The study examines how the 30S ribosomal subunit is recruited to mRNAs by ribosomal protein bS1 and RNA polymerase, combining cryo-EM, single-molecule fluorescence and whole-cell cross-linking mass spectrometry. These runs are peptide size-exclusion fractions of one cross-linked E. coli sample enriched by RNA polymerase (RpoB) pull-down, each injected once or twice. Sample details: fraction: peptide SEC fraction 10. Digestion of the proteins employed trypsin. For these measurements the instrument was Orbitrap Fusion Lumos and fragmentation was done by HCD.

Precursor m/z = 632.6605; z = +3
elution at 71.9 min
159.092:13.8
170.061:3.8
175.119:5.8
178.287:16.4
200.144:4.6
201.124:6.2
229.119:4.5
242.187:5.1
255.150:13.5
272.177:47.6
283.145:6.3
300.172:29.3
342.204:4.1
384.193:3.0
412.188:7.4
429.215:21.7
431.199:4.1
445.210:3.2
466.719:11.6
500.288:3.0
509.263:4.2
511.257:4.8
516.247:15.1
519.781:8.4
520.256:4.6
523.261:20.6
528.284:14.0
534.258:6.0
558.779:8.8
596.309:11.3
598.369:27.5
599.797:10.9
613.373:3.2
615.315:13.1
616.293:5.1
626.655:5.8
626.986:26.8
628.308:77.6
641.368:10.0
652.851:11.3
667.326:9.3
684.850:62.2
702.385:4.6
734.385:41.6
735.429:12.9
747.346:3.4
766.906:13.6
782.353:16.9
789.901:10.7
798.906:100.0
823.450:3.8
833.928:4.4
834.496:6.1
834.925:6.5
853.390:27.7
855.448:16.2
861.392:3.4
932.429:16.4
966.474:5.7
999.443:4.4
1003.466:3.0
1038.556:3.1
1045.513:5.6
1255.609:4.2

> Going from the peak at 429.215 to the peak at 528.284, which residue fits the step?
With a residue mass of 99.068, valine (V) matches the gap of 99.069.

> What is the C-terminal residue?
Arginine [R].

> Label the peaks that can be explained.
175.119 is y1 +R, 598.369 is y5, 735.429 is y6 +H, 834.496 is y7 +V, 1038.556 is y9 +GM(ox), 519.781 is y9 2+, 599.797 is y10 2+ +C(cam), 1255.609 is y11 +G, 628.308 is y11 2+, 684.850 is y12 2+ +L, 734.385 is y13 2+ +V, 798.906 is y14 2+ +E, 855.448 is y15 2+ +L, 300.172 is b2 +WL, 429.215 is b3 +E, 528.284 is b4 +V, 641.368 is b5 +L, 596.309 is y11-CH4SO 2+, 652.851 is y12-CH4SO 2+, 702.385 is y13-CH4SO 2+, 766.906 is y14-CH4SO 2+, 789.901 is y14-H2O 2+, 823.450 is y15-CH4SO 2+, 272.177 is a2, 500.288 is a4, 613.373 is a5, 626.655 is precursor-H2O 3+, 626.986 is precursor-NH3 3+, 201.124 is EV-CO internal, 229.119 is EV internal, 342.204 is LEV internal, 159.092 is Imm-W

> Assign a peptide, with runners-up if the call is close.
WLEVLGC(cam)GM(ox)VHPNVLR (almost certain, 99%)

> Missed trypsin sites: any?
No.

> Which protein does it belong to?
Phenylalanine--tRNA ligase alpha subunit (pheS, P67037), residues 266 to 281.

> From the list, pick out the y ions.
y1, y5, y6, y7, y9, y10, y11, y12, y13, y14 and y15.